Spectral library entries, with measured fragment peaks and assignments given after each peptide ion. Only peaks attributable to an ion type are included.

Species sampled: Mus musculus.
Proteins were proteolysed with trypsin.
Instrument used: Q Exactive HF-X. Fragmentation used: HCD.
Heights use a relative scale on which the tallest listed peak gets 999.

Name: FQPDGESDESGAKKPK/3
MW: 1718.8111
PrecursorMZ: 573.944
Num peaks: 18
120.081 999 immonium F
129.102 556 y1-H2O
147.113 121 y1
244.166 344 y2
259.108 185 b2-NH3
276.134 320 b2
372.263 65 y3
399.152 105 int(PDGE)
482.232 181 y14+++
616.811 133 y12++
628.415 46 y6
674.325 103 y13++
713.843 140 y14-H2O++
722.849 630 y14++
844.484 54 y8
959.511 44 y9
1046.541 73 y10
1232.609 55 y12
Probability correct: 99%

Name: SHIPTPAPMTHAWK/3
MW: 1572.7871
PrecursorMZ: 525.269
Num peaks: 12
110.072 522 immonium H
129.102 824 y1-H2O
147.113 316 y1
225.098 999 b2
333.193 80 y2
338.182 732 b3
435.717 309 y7++
536.283 432 b5
724.318 85 int(PMTHAW)
773.374 106 y6
870.427 472 y7
941.463 59 y8
Probability correct: 99%